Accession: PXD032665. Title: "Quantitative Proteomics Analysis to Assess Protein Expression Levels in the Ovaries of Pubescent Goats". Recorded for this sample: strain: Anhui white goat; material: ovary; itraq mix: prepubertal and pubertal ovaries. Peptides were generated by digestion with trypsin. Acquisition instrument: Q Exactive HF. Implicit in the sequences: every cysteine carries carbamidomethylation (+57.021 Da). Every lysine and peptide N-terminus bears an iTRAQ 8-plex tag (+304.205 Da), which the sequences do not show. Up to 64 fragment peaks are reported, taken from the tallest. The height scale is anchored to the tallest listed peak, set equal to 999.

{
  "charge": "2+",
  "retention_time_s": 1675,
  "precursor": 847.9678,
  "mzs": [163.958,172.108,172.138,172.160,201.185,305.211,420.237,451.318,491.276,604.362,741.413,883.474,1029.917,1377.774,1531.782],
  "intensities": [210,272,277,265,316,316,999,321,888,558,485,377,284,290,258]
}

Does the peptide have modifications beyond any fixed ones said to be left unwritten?
No reportable modification.

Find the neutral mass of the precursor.
From (m/z − 1.00728) × 2 we get 1693.921 Da.

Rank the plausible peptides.
DALHAPGYDK, 99%

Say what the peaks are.
y1: 451.318
y5: 883.474
b1: 420.237
b2: 491.276
b3: 604.362
b4: 741.413
tag ion: 305.211

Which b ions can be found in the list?
b1, b2, b3 and b4.

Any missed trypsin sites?
It has none.

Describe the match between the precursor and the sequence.
Theoretical m/z 847.9697; mass error -2.3 ppm.